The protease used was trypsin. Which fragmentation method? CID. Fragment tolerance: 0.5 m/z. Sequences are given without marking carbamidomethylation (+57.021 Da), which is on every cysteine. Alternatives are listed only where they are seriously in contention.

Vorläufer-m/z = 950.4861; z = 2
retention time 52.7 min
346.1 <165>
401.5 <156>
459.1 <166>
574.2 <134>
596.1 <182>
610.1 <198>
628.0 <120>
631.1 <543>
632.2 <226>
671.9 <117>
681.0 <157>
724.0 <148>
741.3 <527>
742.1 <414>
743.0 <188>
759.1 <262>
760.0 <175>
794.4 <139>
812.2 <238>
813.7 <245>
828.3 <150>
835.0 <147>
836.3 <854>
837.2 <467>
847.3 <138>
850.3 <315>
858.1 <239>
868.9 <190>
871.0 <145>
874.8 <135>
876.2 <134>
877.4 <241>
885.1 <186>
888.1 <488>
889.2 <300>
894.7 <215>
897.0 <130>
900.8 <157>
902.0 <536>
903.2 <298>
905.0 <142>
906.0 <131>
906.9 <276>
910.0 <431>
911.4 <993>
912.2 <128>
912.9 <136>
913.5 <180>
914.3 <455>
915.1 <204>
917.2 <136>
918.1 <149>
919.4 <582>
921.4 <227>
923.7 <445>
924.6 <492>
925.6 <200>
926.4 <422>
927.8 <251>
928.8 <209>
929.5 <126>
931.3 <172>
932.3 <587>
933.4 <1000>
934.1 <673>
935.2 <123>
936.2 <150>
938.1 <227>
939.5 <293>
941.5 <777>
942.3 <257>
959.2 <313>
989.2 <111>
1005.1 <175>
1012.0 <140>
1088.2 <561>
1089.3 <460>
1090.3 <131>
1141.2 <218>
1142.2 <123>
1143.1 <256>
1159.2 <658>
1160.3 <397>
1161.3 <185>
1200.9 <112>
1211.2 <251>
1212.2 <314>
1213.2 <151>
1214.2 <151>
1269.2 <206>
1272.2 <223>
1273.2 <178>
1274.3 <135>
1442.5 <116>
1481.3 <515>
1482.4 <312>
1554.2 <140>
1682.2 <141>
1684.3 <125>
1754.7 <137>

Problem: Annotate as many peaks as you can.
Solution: 346.1 -> y3 | 459.1 -> y4 | 574.2 -> y5 | 610.1 -> b6-H2O | 628.0 -> b6 | 631.1 -> y6 | 632.2 -> y6 M+1 | 741.3 -> b7 | 759.1 -> y7 | 812.2 -> b8 | 850.3 -> y16 2+ | 888.1 -> y8 | 889.2 -> y8 M+1 | 941.5 -> parent-H2O 2+ | 959.2 -> y9 | 1088.2 -> y10 | 1089.3 -> y10 M+1 | 1141.2 -> b11 | 1142.2 -> b11 M+1 | 1159.2 -> y11 | 1160.3 -> y11 M+1 | 1269.2 -> b12

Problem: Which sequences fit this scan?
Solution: LSQDLALAEAEQGDLQAK 0.99

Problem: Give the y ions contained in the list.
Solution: y3, y4, y5, y6, y7, y8, y9, y10, y11 and y16.

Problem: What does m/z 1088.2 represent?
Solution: The peak at m/z 1088.2 is assigned to y10, which represents the last 10 residues (EAEQGDLQAK), charge 1+.

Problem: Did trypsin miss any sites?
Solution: No.

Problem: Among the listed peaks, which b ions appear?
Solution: b6, b7, b8, b11 and b12.